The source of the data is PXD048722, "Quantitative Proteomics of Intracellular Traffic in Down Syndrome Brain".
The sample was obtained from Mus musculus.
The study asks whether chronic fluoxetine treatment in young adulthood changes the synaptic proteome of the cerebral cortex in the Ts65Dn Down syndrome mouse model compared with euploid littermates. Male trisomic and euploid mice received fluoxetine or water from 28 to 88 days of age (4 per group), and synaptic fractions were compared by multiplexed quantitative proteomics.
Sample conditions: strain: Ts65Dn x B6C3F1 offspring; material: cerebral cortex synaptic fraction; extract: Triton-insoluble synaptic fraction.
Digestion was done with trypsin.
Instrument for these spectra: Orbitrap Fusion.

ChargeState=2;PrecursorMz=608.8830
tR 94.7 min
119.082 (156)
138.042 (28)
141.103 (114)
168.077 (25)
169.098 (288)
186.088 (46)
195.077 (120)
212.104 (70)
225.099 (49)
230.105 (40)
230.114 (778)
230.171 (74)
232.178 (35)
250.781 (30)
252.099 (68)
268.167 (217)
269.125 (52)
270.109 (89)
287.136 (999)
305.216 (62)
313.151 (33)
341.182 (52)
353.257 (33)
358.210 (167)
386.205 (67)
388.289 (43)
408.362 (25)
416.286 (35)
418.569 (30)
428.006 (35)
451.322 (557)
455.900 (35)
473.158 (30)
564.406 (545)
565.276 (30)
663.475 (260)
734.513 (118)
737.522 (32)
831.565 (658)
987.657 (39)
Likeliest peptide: TQGVPAVLK[+304.2071] - 99%
Modifications: a TMTpro tag on K9
Calculated monoisotopic mass: 1215.7512 Da
Precursor error: +0.2 ppm
Intensity explained: 84%
Backbone bonds with an ion: 7 of 8
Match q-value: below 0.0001
Neutral mass: 1215.751 Da
Residues whose order the peaks leave open: T1-Q2
Peaks accounted for: {"141.10": "internal-PA-CO", "169.10": "internal-PA", "186.09": "internal-QG", "212.10": "b2-H2O", "230.11": "b2", "268.17": "internal-VPA", "269.13": "b3-H2O", "270.11": "b3-NH3", "287.14": "b3", "305.22": "cleaved tag", "358.21": "a4", "386.21": "b4", "416.29": "y5²⁺", "451.32": "y1", "564.41": "y2", "663.48": "y3", "734.51": "y4", "831.57": "y5", "987.66": "y7"}